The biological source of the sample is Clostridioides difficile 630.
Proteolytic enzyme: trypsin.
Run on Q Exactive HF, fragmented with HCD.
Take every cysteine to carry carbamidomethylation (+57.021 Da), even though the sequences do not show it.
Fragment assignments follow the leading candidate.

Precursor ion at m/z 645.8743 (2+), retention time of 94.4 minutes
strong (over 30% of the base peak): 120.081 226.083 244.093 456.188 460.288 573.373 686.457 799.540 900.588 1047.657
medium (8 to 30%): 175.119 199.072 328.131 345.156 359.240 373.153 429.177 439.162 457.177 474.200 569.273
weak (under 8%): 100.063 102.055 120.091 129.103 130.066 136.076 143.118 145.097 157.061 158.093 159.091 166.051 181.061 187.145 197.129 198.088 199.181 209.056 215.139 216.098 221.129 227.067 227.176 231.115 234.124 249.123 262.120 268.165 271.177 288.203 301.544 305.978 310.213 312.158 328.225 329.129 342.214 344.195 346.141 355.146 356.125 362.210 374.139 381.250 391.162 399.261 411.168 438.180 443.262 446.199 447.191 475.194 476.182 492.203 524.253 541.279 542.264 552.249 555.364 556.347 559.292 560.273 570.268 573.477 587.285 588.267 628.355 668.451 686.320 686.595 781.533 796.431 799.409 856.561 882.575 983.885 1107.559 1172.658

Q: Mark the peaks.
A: 175.119 = y1 +R; 288.203 = y2 +I; 359.240 = y3 +A; 460.288 = y4 +T; 573.373 = y5 +L; 686.457 = y6 +L; 799.540 = y7 +L; 900.588 = y8 +T; 1047.657 = y9 +F; 244.093 = b2 +EN; 391.162 = b3 +F; 158.093 = y1-NH3; 271.177 = y2-NH3; 342.214 = y3-NH3; 443.262 = y4-NH3; 555.364 = y5-H2O; 556.347 = y5-NH3; 668.451 = y6-H2O; 781.533 = y7-H2O; 882.575 = y8-H2O; 226.083 = b2-H2O; 227.067 = b2-NH3; 373.153 = b3-H2O; 374.139 = b3-NH3; 474.200 = b4-H2O; 587.285 = b5-H2O; 588.267 = b5-NH3; 102.055 = a1; 216.098 = a2; 187.145 = TL-CO internal; 197.129 = TL-H2O internal; 199.181 = LL-CO internal; 215.139 = TL internal; 221.129 = FT-CO internal; 227.176 = LL internal; 231.115 = FT-H2O internal; 234.124 = NF-CO internal; 249.123 = FT internal; 262.120 = NF internal; 310.213 = TLL-H2O internal; 328.225 = TLL internal; 344.195 = FTL-H2O internal; 362.210 = FTL internal; 399.261 = LLTA internal; 120.081 = immonium F

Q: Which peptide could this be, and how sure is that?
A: ENFTLLLTAIR [0.99]